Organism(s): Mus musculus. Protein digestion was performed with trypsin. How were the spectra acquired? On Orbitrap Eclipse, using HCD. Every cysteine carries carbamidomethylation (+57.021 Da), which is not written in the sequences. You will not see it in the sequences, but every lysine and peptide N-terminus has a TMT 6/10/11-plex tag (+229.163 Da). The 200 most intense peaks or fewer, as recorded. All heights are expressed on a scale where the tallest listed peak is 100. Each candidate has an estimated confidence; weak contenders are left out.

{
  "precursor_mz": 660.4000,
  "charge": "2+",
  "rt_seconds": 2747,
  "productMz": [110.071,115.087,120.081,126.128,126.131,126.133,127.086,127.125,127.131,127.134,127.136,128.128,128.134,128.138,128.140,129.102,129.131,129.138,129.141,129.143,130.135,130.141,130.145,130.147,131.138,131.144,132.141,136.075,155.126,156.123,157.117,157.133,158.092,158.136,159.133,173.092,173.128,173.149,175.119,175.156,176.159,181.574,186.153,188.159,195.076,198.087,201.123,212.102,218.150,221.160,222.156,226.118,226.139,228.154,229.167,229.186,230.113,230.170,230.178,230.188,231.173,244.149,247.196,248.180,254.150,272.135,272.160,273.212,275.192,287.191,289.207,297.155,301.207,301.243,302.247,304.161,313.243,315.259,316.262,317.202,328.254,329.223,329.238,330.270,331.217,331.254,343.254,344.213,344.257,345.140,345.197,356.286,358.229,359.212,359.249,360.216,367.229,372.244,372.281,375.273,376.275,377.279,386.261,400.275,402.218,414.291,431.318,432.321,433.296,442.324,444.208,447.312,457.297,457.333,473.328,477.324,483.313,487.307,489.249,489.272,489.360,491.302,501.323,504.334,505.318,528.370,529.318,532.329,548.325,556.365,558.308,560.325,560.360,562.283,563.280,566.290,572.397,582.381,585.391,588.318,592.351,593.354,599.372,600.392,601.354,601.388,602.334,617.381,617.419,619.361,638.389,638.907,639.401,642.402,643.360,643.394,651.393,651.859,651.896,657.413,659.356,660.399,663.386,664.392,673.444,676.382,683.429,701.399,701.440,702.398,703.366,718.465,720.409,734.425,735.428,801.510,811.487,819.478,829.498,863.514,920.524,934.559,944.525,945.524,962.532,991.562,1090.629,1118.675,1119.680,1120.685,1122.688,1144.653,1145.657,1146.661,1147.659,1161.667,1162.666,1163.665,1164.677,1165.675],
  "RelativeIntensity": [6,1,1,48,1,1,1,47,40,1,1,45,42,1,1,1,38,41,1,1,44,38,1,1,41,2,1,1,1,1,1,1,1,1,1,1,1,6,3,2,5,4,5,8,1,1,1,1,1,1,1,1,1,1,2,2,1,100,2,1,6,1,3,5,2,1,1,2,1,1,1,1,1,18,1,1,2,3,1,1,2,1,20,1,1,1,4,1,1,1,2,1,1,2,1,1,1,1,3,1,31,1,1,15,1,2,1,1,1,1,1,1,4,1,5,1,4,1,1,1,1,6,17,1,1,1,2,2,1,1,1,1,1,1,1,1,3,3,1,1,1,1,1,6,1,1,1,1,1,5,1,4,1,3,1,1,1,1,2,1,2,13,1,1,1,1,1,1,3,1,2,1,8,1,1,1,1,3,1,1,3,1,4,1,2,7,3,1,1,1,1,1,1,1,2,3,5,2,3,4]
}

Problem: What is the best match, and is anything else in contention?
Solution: VATVTQDK (prob. 0.99)

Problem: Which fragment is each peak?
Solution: 376.275 is y1, 491.302 is y2, 619.361 is y3, 720.409 is y4, 819.478 is y5, 920.524 is y6, 991.562 is y7, 329.238 is b1, 400.275 is b2, 501.323 is b3, 600.392 is b4, 701.440 is b5, 829.498 is b6, 944.525 is b7, 359.249 is y1-NH3, 601.354 is y3-H2O, 602.334 is y3-NH3, 702.398 is y4-H2O, 483.313 is b3-H2O, 582.381 is b4-H2O, 683.429 is b5-H2O, 811.487 is b6-H2O, 301.243 is a1, 372.281 is a2, 473.328 is a3, 572.397 is a4, 673.444 is a5, 651.393 is p-H2O++, 660.399 is p++, 173.092 is internal-AT, 173.128 is internal-TV-CO, 201.123 is internal-TV, 212.102 is internal-TQ-H2O, 230.113 is internal-TQ, 254.150 is internal-ATV-H2O, 272.160 is internal-ATV, 345.140 is internal-TQD, 444.208 is internal-VTQD, 230.170 is whole tag, 126.128 is reporter ion, 126.131 is reporter ion, 126.133 is reporter ion, 127.125 is reporter ion, 127.131 is reporter ion, 127.134 is reporter ion, 127.136 is reporter ion, 128.128 is reporter ion, 128.134 is reporter ion, 128.138 is reporter ion, 128.140 is reporter ion, 129.131 is reporter ion, 129.138 is reporter ion, 129.141 is reporter ion, 129.143 is reporter ion, 130.135 is reporter ion, 130.141 is reporter ion, 130.145 is reporter ion, 130.147 is reporter ion, 131.138 is reporter ion, 131.144 is reporter ion, 132.141 is reporter ion isotope, 231.173 is whole tag isotope, 302.247 is a1 isotope, 377.279 is y1 isotope, 945.524 is b7 isotope

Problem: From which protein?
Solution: Transmembrane protein 132E (Tmem132e, Q6IEE6), residues 762 to 769.

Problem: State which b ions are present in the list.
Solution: b1, b2, b3, b4, b5, b6 and b7.

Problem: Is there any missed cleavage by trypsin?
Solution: Zero.

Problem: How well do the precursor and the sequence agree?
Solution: The expected m/z is 660.4004, making the error -0.6 ppm.